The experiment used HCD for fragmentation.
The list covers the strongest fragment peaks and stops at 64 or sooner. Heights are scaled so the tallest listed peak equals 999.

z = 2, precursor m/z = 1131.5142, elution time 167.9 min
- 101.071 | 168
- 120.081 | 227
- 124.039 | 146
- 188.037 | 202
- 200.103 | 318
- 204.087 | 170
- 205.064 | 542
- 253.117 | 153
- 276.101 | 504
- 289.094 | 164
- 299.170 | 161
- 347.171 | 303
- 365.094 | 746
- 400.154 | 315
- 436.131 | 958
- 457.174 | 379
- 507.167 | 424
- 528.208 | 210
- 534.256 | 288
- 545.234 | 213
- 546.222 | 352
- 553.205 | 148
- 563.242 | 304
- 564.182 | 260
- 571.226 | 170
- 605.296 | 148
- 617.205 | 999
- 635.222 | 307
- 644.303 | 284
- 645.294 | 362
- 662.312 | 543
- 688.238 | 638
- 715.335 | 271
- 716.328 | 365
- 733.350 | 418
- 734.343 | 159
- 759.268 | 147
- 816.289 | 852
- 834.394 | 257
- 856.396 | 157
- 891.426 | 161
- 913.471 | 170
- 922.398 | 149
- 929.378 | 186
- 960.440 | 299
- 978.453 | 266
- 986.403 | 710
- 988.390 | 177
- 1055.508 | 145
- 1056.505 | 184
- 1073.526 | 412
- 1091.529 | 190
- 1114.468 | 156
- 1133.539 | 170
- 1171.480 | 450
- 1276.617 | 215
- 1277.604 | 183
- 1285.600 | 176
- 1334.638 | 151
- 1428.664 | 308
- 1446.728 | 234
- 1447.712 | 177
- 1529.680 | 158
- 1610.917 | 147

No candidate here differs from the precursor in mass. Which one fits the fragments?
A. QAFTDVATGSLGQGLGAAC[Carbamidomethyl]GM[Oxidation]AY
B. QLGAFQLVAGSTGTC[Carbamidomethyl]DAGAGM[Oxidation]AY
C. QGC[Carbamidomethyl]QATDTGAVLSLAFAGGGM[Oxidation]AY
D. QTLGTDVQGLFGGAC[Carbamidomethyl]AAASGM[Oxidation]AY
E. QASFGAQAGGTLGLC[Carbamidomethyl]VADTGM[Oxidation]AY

It's A: QAFTDVATGSLGQGLGAAC[Carbamidomethyl]GM[Oxidation]AY.

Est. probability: 99%
Peak assignments: 617.205 y5+, 436.131 AC[Carbamidomethyl]GM[Oxidation] internal, 816.289 y8+, 365.094 C[Carbamidomethyl]GM[Oxidation] internal, 986.403 y10+, 688.238 y6+, 662.312 b6+, 205.064 GM[Oxidation] internal, 276.101 GM[Oxidation]A internal, 1171.480 y12+, 733.350 b7+, 1073.526 b11-H2O+, 457.174 y4+, 716.328 b7-NH3+, 645.294 b6-NH3+, 546.222 b5-NH3+, 200.103 b2+, 400.154 y3+, 563.242 b5+, 347.171 b3+, 960.440 b10-H2O+, 644.303 b6-H2O+, 715.335 b7-H2O+, 978.453 b10+, 834.394 b8+, 1446.728 b15+, 120.081 imm. F, 1276.617 b13+, 545.234 b5-H2O+, 1091.529 b11+, 929.378 y9+, 101.071 a1+, 289.094 AC[Carbamidomethyl]G internal, 299.170 LGQ internal, 891.426 b9+, 1529.680 y16+, 1114.468 y11+, 253.117 y2+, 553.205 y5-CH4SO+, 759.268 y7+